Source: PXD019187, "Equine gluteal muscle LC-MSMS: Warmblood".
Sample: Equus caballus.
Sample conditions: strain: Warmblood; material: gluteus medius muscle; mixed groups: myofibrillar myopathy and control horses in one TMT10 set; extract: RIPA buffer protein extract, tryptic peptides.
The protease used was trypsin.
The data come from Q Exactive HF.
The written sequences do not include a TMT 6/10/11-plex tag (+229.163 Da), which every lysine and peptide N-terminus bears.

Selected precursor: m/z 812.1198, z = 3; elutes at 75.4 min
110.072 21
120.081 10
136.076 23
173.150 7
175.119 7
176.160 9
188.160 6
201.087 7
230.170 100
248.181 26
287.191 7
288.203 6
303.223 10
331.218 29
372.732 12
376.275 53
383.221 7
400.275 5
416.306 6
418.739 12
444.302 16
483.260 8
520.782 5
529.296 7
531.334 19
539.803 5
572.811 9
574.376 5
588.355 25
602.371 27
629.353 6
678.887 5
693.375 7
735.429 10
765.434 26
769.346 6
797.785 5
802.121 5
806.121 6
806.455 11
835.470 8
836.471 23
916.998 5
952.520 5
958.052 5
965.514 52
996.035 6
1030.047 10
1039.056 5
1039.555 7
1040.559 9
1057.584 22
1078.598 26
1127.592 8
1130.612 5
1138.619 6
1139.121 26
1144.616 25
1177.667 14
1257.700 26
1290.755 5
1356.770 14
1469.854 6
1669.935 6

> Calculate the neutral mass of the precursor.
2433.338 Da [(m/z − 1.00728) × 3].

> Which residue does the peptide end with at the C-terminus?
Lysine (K).

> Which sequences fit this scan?
1) TLSAYAELVISPSERPDK, firm

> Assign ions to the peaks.
y(1)	376.275
y(3)	588.355
y(4)²⁺	372.732
y(7)	1057.584
y(7)²⁺	529.296
y(8)	1144.616
y(8)²⁺	572.811
y(9)	1257.700
y(9)²⁺	629.353
y(10)	1356.770
y(10)²⁺	678.887
y(11)	1469.854
y(11)²⁺	735.429
y(13)	1669.935
y(13)²⁺	835.470
y(14)²⁺	916.998
y(15)²⁺	952.520
y(16)²⁺	996.035
b(1)	331.218
b(2)	444.302
b(3)	531.334
b(4)	602.371
b(5)	765.434
b(6)	836.471
b(7)	965.514
b(8)	1078.598
b(9)	1177.667
b(10)	1290.755
b(17)²⁺	1030.047
y(7)-NH3	1040.559
y(7)-NH3²⁺	520.782
y(8)-NH3	1127.592
a(1)	303.223
a(2)	416.306
a(4)	574.376
precursor-H2O³⁺	806.121
precursor-NH3³⁺	806.455
internal AE	201.087
imm Y	136.076
tag ion	230.170

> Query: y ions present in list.
y1, y3, y4, y7, y8, y9, y10, y11, y13, y14, y15 and y16.